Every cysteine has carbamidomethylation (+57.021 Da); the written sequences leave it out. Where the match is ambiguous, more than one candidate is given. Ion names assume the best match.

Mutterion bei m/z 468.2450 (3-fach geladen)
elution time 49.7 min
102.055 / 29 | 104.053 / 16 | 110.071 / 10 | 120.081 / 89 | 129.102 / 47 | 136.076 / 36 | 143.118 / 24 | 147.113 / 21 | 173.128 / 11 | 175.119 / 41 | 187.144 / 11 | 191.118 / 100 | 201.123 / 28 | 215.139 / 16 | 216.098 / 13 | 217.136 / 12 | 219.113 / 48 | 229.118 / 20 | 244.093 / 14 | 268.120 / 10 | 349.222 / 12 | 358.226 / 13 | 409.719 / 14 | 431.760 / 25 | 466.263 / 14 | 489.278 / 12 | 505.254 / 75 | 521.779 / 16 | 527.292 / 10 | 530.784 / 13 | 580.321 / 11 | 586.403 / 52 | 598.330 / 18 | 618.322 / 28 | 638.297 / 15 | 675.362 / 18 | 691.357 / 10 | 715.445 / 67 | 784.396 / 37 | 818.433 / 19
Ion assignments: y1-H2O 129.102 | imm(E) 102.055 | y5 618.322 | y1 147.113 | y7 818.433 | y9-H2O^2 521.779 | b2 244.093 | y7^2 409.719 | y8^2 466.263 | a2 216.098 | y9^2 530.784 | y4 489.278 | y10^2 580.321
Candidate peptides:
#1 NEVELSLEDARK 0.99
Modified residues: none
Chemical formula: C58H99N17O23
Share of listed intensity explained: 23%
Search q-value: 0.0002
Probably mixed in: ARELGAEGIGLCR, 3+, precursor 467.91. Ions: y1 175.119 | y4 505.254 | b5 527.292 | b6 598.330 | y6 675.362 | b8 784.396

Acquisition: Digestion protease: trypsin.